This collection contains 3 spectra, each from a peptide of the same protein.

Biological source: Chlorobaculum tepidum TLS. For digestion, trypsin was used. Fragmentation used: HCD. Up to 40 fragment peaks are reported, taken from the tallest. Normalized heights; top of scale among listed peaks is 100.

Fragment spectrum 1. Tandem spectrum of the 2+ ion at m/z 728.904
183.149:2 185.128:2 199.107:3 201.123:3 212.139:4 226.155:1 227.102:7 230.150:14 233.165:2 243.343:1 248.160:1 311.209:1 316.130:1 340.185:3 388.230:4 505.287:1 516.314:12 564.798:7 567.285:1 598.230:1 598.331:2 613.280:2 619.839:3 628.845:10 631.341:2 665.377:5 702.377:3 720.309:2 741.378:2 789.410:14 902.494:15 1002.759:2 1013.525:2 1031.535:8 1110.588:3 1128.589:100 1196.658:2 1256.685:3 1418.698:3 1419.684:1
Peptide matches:
1. VTKPELSADILDR 0.99
Ions assigned: [(199.107, "int PE-CO"), (201.123, "b(2)"), (212.139, "int TK-H2O"), (226.155, "int KP"), (227.102, "int PE"), (230.150, "int TK"), (311.209, "b(3)-H2O"), (340.185, "int PEL"), (516.314, "y(4)"), (564.798, "y(10) 2+"), (613.280, "int PELSAD"), (619.839, "y(11)-H2O 2+"), (628.845, "y(11) 2+"), (631.341, "y(5)"), (702.377, "y(6)"), (789.410, "y(7)"), (902.494, "y(8)"), (1013.525, "y(9)-H2O"), (1031.535, "y(9)"), (1110.588, "y(10)-H2O"), (1128.589, "y(10)"), (1256.685, "y(11)")]

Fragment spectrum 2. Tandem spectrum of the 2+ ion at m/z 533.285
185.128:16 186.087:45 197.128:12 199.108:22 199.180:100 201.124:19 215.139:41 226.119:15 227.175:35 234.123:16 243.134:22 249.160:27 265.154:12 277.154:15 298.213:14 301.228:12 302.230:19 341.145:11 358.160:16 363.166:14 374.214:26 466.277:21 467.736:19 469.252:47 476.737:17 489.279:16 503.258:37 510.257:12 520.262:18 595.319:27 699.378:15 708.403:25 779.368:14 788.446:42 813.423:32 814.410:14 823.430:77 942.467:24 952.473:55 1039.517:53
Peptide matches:
1. LEDLEKYR 0.99
Ions assigned: [(215.139, "a(2)"), (243.134, "b(2)"), (358.160, "b(3)"), (466.277, "y(3)"), (467.736, "y(7)-H2O 2+"), (476.737, "y(7) 2+"), (595.319, "y(4)"), (708.403, "y(5)"), (823.430, "y(6)"), (952.473, "y(7)")]

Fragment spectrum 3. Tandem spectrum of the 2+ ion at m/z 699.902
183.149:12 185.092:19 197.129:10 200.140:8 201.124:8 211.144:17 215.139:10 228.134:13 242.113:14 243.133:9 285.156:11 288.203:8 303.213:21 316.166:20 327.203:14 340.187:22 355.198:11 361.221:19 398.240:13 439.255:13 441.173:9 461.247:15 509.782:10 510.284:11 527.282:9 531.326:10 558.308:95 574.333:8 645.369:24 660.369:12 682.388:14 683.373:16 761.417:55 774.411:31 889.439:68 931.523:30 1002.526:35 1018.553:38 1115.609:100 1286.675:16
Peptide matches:
1. IGIPSGITEVEKR 0.99
Ions assigned: [(183.149, "int IP-CO"), (185.092, "int PS"), (197.129, "int IT-H2O"), (211.144, "int IP"), (215.139, "int IT"), (242.113, "int PSG"), (303.213, "y(2)"), (355.198, "int GIPS"), (509.782, "y(9) 2+"), (510.284, "y(9) 2+ isotope"), (531.326, "y(4)"), (558.308, "y(10) 2+"), (660.369, "y(5)"), (761.417, "y(6)"), (931.523, "y(8)"), (1018.553, "y(9)"), (1115.609, "y(10)")]

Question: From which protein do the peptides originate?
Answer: Cell shape-determining protein MreB (mreB-1, Q8KEY5).

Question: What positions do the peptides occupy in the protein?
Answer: IGIPSGITEVEKR (105-117), VTKPELSADILDR (270-282), LEDLEKYR (326-333).

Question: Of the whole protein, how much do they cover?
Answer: 10% of the protein: 34 of 342 residues.